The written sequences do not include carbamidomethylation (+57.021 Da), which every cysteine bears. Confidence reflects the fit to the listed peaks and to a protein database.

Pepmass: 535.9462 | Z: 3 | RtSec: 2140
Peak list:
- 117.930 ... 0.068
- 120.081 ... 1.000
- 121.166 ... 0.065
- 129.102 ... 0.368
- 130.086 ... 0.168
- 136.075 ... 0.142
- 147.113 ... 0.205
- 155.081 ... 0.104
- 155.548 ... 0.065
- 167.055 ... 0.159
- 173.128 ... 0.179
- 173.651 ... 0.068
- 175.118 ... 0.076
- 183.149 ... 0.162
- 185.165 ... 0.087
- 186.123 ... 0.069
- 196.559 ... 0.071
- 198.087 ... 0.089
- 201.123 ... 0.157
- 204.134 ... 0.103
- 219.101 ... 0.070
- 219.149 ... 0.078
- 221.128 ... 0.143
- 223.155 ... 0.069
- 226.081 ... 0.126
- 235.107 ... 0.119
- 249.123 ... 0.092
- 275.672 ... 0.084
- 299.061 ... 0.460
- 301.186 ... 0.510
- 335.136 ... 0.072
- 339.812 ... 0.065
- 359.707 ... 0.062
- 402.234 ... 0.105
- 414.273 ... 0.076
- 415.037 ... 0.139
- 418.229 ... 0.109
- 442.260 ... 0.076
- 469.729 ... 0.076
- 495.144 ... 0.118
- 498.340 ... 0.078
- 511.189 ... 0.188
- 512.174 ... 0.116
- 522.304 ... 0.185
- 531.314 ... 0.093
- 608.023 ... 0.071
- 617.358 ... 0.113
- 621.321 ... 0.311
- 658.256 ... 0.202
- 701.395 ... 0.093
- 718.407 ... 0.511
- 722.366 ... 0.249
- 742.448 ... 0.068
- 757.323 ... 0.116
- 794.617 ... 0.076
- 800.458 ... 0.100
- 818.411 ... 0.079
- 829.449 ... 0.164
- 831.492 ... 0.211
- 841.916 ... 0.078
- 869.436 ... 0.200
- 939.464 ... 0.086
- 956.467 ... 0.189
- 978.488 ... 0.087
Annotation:
y1: 147.113
y2: 204.134
y3: 301.186
y4: 402.234
y6: 617.358
y7: 718.407
y7++: 359.707
y8: 831.492
y1-H2O: 129.102
y1-NH3: 130.086
y2-H2O: 186.123
b2-NH3: 226.081
b5-H2O: 511.189
b5-NH3: 512.174
b6-H2O: 658.256
b7-H2O: 757.323
TSKT internal: 418.229
immonium F: 120.081
Assignment: QNGNDFVITSKTPGK, probability 99%
Mods: none
Elemental formula: C69H112N20O24
Bonds covered: 7 of 14
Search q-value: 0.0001
Observed mass: 1604.817 Da

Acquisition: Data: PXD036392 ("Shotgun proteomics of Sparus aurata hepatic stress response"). Source organism: Sparus aurata. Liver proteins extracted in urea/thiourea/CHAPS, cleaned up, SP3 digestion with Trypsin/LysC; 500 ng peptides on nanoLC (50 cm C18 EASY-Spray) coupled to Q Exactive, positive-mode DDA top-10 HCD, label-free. Protein cleavage by trypsin. What were the spectra measured on? Q Exactive.